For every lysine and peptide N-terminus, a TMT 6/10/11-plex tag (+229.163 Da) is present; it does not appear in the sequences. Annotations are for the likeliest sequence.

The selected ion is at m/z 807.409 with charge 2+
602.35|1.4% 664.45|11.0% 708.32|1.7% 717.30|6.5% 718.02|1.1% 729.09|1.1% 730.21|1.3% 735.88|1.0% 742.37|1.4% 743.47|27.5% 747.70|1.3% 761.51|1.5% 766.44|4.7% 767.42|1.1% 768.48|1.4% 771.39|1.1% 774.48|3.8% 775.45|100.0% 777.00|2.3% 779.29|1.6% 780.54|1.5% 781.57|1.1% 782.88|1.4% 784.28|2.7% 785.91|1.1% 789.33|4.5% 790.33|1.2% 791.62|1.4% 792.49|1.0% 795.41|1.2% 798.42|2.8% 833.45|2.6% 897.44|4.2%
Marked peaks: y6 at 897.44, y9^2 +WED at 664.45, b4 at 717.30, b5 +G at 774.48, precursor-H2O^2 at 798.42
Proposed peptide: GWEDGM(ox)LGM(ox)K (prob. 0.90)
Elemental formula: C64[13C]8H114N14[15N]2O21S2 | Theoretical neutral mass: 1612.7995 Da | Intensity explained: 14% | Bond coverage: 3 of 9 | Source protein: FK506-binding protein 15 (FKBP15, Q5T1M5) | Residues: 240-249 | Taxon: Homo sapiens | Neutral mass: 1612.803 Da | Stretches of unproven order: W2-D4, M6-K10

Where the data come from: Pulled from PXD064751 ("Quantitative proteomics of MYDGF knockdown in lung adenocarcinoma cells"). Organism of origin: Homo sapiens. The protease used was trypsin. The peptide ions were fragmented by CID; the mass spectrometer was Orbitrap Fusion Lumos. MS2 resolution: low (0.5 m/z tolerance).